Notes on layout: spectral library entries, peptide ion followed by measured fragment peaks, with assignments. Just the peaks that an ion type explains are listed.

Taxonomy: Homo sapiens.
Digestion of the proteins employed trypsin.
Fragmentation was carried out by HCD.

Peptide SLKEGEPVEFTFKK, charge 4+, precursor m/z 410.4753
120.081: 48 = immonium F
129.103: 83 = y_1-H2O
130.087: 11 = y_1-NH3
147.113: 19 = y_1
169.134: 46 = int PV-CO
173.129: 100 = a_2
197.129: 21 = int PV
201.124: 22 = b_2
221.129: 3 = int FT-CO
229.118: 7 = int VE
231.114: 8 = int FT-H2O
242.186: 3 = int LK
249.124: 6 = int FT
258.146: 4 = b_5 2+
259.108: 3 = int EF-H2O
262.165: 3 = y_4 2+
275.208: 16 = y_2
276.171: 17 = int FK
277.118: 4 = int EF
315.166: 3 = int KEG
326.169: 11 = int EPV
332.525: 24 = y_8 3+
371.194: 3 = b_7 2+
391.216: 21 = y_6-H2O 2+
400.224: 3 = y_6 2+
412.211: 2 = b_8-NH3 2+
422.278: 15 = y_3
440.251: 2 = b_4-H2O
444.209: 30 = int KEGE
449.757: 8 = y_7 2+
458.265: 2 = b_4
473.241: 3 = int PVEF
497.272: 3 = b_5-H2O
498.282: 39 = y_8 2+
515.284: 12 = b_5
523.325: 19 = y_4
626.313: 4 = b_6-H2O
644.325: 13 = b_6
670.393: 27 = y_5
781.428: 13 = y_6-H2O
799.434: 40 = y_6
880.492: 2 = y_7-H2O
898.506: 14 = y_7
How sure: 0.99